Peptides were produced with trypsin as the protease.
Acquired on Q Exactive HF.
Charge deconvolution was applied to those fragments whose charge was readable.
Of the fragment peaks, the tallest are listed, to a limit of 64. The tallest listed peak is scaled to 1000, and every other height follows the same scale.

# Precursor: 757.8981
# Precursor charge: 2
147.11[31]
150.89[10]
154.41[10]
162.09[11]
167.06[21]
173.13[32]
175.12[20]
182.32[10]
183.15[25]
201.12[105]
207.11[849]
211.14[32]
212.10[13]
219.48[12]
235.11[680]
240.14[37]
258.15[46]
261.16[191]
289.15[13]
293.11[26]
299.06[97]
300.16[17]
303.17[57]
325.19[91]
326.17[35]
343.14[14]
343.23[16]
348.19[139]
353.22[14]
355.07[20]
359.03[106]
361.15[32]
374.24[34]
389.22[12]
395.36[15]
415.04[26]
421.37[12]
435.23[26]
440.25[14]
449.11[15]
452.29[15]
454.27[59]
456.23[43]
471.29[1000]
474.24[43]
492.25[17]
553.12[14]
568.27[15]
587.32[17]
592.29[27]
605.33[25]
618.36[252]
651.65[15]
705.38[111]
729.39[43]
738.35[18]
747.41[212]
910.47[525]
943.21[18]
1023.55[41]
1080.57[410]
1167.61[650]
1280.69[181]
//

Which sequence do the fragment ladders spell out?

The precursor appears at m/z 757.8981 with charge 2+; its neutral mass is 1513.782 Da.

Start at 19.018 (water plus a proton) and follow the y series from the C-terminus:
y1 147.11: +128.09 = K
y2 261.16: +114.05 = N
y3 374.24: +113.08 = L/I
y4 471.29: +97.05 = P
y5 618.36: +147.07 = F
y6 747.41: +129.05 = E
y7 910.47: +163.06 = Y
y8 1023.55: +113.08 = L/I
y9 1080.57: +57.02 = G
y10 1167.61: +87.04 = S
y11 1280.69: +113.08 = L/I
From the end of the y ladder to the whole peptide (MH+): 234.10 = a gap that may be A + Y, or F + S, or H + P (this step gives no order)

b series read N-terminus first; origin at a proton (1.007):
b2 235.11: +234.10 = a gap that may be A + Y, or F + S, or H + P (this step gives no order)
b3 348.19: +113.08 = L/I
b4 435.23: +87.04 = S
b5 492.25: +57.02 = G
b6 605.33: +113.08 = L/I

These steps get as far as [gap 234.10]LSGLYEFPLNK, leaving the gaps open. Each L may be isoleucine.

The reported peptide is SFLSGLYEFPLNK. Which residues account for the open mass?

234.10 = SF (calculated 234.100)
The whole peptide comes to 1513.782 Da, against 1513.782 measured.

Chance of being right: 99%
Peak labels:
m/z 147.11: y1
m/z 173.13: internal-LS-28
m/z 183.15: internal-PL-28
m/z 201.12: internal-LS
m/z 207.11: a2
m/z 211.14: internal-PL
m/z 235.11: b2
m/z 240.14: internal-LSG-18
m/z 258.15: internal-LSG
m/z 261.16: y2
m/z 293.11: internal-YE
m/z 325.19: internal-PLN
m/z 348.19: b3
m/z 374.24: y3
m/z 435.23: b4
m/z 454.27: y4-17
m/z 471.29: y4
m/z 474.24: b5-18
m/z 492.25: b5
m/z 587.32: b6-18
m/z 605.33: b6
m/z 618.36: y5
m/z 705.38: y12-18^2
m/z 729.39: y6-18
m/z 747.41: y6
m/z 910.47: y7
m/z 1023.55: y8
m/z 1080.57: y9
m/z 1167.61: y10
m/z 1280.69: y11